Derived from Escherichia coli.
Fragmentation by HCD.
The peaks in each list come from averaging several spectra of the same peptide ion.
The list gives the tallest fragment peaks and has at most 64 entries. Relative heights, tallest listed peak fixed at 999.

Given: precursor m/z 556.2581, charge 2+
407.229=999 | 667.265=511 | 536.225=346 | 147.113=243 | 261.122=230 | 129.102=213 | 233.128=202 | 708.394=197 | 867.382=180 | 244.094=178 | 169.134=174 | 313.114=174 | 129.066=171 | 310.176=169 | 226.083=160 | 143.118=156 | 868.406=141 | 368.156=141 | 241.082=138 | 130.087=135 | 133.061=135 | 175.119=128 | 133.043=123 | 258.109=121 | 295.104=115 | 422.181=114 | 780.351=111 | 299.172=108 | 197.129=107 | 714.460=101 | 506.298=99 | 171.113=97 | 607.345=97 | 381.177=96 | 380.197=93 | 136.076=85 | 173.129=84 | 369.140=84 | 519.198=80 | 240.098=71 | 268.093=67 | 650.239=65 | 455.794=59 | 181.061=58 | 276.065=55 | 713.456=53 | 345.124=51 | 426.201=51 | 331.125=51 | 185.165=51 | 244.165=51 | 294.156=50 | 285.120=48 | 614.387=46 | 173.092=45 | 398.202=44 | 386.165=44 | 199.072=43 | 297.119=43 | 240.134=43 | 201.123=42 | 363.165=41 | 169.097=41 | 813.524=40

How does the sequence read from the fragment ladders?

The 2+ precursor ion, m/z 556.2581, has neutral mass 1110.502 Da.

The y series is read from the C-terminus and starts from water plus a proton (19.018):
y1 147.113: +128.095 = K
y2 310.176: +163.063 = Y
y3 407.229: +97.053 = P
y4 506.298: +99.069 = V
y5 607.345: +101.047 = T
y6 708.394: +101.049 = T
From the last y ion to the intact peptide (MH+): 403.11 = a gap (residues unknown)

b ladder (N-terminus first), start = proton (1.007):
b 129.066: +128.059 = possibly Q, or A + G (order not shown)
b 244.094: +115.028 = D

b 244.094 plus y 708.394 differs from the neutral mass plus two protons by 160.03 = possibly C + G (order not shown)

From these steps alone: <gap 128.059>D<gap 160.03>TTVPYK.

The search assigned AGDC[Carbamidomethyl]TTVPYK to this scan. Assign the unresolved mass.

- AG: calculated 128.059, observed 128.059
- C[Carbamidomethyl]: calculated 160.031, observed 160.03
Peptide mass: 1110.502 Da (calculated).

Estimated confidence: 99%
Peak annotations:
  129.066 b2
  129.102 y1-H2O
  130.087 y1-NH3
  133.043 imm(C(cam))
  136.076 imm(Y)
  147.113 y1
  226.083 b3-H2O
  244.094 b3
  310.176 y2
  407.229 y3
  426.201 y7-NH3++
  506.298 y4
  607.345 y5
  708.394 y6